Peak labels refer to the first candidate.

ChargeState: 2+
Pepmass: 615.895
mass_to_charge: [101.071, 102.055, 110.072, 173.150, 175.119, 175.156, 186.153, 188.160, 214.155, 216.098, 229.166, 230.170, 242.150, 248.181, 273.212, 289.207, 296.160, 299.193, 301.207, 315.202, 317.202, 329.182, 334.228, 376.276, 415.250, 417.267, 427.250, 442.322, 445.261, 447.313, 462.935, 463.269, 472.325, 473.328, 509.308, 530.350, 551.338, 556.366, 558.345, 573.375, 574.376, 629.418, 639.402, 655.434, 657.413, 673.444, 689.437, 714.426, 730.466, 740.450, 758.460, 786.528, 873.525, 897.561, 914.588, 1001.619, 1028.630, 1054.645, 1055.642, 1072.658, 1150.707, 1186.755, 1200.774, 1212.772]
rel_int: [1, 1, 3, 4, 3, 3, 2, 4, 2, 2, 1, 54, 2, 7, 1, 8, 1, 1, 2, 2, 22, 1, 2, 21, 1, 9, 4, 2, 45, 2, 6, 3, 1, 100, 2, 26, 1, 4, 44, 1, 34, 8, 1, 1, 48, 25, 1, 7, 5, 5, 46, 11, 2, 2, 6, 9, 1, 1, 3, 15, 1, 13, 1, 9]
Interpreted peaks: 376.276 [y1] | 473.328 [y2] | 574.376 [y3] | 673.444 [y4] | 786.528 [y5] | 914.588 [y6] | 317.202 [b1] | 445.261 [b2] | 558.345 [b3] | 657.413 [b4] | 758.460 [b5] | 556.366 [y3-H2O] | 655.434 [y4-H2O] | 897.561 [y6-NH3] | 427.250 [b2-H2O] | 639.402 [b4-H2O] | 740.450 [b5-H2O] | 289.207 [a1] | 417.267 [a2] | 530.350 [a3] | 629.418 [a4] | 730.466 [a5] | 214.155 [internal-QI-CO] | 242.150 [internal-QI] | 101.071 [imm(Q)] | 230.170 [tag ion]
Proposed peptides:
#1 (+229.16)-SQIVTPK(+229.16) 0.99
Modified residues: a TMT 6/10/11-plex tag on the N-terminus and a TMT 6/10/11-plex tag on K7
Protein's organism: Staphylococcus aureus
Observed mass: 1229.775 Da

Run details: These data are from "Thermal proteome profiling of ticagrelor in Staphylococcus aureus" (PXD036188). Organism: Staphylococcus aureus. Experimental condition: tmt mix: ticagrelor doses and temperatures (2D thermal proteome profiling). Enzymatic digestion was performed using trypsin. Analysis was carried out on Q Exactive.